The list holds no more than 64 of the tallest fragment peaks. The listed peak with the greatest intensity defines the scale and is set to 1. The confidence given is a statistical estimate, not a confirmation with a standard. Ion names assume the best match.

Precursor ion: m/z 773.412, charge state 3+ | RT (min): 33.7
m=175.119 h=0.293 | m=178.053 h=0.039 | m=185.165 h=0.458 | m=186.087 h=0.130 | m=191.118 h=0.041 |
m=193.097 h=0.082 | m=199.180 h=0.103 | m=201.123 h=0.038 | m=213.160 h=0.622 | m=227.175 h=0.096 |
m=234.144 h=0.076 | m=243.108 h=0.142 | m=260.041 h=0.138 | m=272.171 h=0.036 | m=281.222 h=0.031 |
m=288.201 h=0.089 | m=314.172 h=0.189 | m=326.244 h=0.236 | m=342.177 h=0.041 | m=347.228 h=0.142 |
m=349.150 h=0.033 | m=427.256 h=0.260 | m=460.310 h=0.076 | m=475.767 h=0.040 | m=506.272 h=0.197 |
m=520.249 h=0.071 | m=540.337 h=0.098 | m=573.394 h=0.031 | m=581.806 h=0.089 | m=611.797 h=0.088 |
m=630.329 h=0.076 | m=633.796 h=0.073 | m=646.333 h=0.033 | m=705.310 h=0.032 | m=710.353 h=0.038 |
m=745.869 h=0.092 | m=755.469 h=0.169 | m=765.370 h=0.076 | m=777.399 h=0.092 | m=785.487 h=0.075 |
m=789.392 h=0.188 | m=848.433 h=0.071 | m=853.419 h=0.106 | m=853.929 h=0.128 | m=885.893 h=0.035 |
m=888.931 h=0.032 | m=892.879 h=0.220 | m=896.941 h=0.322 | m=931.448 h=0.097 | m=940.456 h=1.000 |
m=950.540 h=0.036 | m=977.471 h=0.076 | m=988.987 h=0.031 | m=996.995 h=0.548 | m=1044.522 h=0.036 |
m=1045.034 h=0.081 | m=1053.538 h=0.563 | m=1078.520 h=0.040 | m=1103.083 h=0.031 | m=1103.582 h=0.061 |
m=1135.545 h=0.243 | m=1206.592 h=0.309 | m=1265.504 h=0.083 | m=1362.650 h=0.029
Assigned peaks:
175.119  y1
185.165  a2
199.180  LL-CO internal
201.123  LS internal
213.160  b2
227.175  LL internal
326.244  b3
475.767  y8^2+
581.806  y10^2+
646.333  y11^2+
710.353  y12^2+
745.869  y13^2+
777.399  y7-NH3
789.392  y14^2+
853.419  y15^2+
896.941  y16^2+
931.448  y17-H2O^2+
940.456  y17^2+
950.540  y8
996.995  y18^2+
1044.522  y19-H2O^2+
1045.034  y19-NH3^2+
1053.538  y19^2+
1103.083  y20^2+
1103.582  y20^2+ iso1
Candidate: IVLLSSQSAQEPDRSNPIAHR
Reliability: 0.99
Formula: C98H164N32O33; Monoisotopic mass: 2317.2139 Da; Matched intensity: 58%; Bond coverage: 13 of 20; Source protein: Hydroxylase (FRAAL4824, Q0RGC3); Protein's organism: Frankia alni; Observed mass: 2317.214 Da; Residues whose order the peaks leave open: P12-D13, R14-H20

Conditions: The biological material was derived from Frankia alni ACN14a. Conditions of this sample: strain: ACN14a. The peptides result from digestion with trypsin. For these measurements the instrument was Q Exactive.